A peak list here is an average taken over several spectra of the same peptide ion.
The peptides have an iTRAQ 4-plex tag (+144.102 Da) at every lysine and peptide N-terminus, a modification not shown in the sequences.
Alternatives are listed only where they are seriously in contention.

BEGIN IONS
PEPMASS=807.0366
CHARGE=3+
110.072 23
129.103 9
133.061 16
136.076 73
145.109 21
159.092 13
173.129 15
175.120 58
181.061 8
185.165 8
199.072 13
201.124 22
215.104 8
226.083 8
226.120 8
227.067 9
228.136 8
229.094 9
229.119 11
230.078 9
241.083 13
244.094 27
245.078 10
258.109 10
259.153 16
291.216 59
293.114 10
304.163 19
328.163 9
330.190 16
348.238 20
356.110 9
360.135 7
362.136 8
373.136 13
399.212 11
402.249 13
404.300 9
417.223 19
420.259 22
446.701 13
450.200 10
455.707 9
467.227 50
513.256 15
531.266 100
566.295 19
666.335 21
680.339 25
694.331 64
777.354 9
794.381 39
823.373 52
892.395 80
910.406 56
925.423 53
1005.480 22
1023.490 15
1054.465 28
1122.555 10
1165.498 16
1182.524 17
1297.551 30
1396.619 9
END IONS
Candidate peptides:
1. NASNYESLVDQEMNNVYER (very high, 99%)
Matched intensity: 77%; Bonds covered: 18 of 18; Stretches of unproven order: none
Peaks accounted for:
y1: 175.120
y2: 304.163
y3: 467.227
y4: 566.295
y5: 680.339
y6: 794.381
y7: 925.423
y8: 1054.465
y9: 1182.524
y10: 1297.551
y11: 1396.619
b1: 259.153
b2: 330.190
b3: 417.223
b4: 531.266
b5: 694.331
b6: 823.373
b7: 910.406
b8: 1023.490
b9: 1122.555
y3-NH3: 450.200
y6-NH3: 777.354
y9-NH3: 1165.498
b3-H2O: 399.212
b4-H2O: 513.256
b7-H2O: 892.395
b8-H2O: 1005.480
a5: 666.335
int(SL-CO): 173.129
int(SL): 201.124
int(VD): 215.104
int(NN): 229.094
int(DQ): 244.094
int(QE): 258.109
int(YE): 293.114
int(NNV): 328.163
int(MNN): 360.135
int(DQE): 373.136
Imm-Y: 136.076
whole tag: 145.109

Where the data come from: The sample is from Plasmodium falciparum. Fragmentation technique: HCD.